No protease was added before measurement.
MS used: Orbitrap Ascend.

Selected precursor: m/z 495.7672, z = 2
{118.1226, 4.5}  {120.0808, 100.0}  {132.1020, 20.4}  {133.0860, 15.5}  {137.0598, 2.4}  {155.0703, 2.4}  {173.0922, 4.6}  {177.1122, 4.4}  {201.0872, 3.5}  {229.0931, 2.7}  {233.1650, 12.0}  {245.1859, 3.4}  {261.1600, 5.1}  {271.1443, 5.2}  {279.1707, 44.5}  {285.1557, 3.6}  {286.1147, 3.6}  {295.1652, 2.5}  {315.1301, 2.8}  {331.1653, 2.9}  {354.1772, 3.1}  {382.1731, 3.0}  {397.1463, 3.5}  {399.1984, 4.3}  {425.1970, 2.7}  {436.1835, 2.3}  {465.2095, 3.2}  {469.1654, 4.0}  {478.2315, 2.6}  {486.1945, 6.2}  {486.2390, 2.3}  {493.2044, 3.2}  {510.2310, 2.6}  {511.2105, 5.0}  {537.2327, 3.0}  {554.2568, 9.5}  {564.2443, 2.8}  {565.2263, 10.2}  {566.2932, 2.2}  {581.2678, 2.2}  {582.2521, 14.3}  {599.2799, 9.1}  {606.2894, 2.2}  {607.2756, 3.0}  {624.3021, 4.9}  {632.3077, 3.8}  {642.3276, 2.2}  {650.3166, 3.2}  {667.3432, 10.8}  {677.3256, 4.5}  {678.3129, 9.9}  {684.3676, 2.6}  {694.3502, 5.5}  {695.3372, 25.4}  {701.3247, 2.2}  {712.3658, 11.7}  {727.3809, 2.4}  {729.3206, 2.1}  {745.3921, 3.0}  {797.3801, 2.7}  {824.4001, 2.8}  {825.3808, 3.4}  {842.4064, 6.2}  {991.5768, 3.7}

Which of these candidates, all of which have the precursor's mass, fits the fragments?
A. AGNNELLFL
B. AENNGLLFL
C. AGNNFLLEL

B, AENNGLLFL. Number of matched b and y ions: 5 for A, 7 for B and 1 for C.

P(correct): 0.99
Annotated peaks:
imm(F) 120.0808
y1 132.1020
a2 173.0922
b2 201.0872
int NN 229.0931
y2-H2O 261.1600
y2 279.1707
int NGL 285.1557
int NNG 286.1147
b3 315.1301
int NNGL 399.1984
b5-NH3 469.1654
b5 486.1945
b6-H2O 581.2678
b6-NH3 582.2521
b6 599.2799
a7 684.3676
b7-H2O 694.3502
b7-NH3 695.3372
b7 712.3658
b8-NH3 842.4064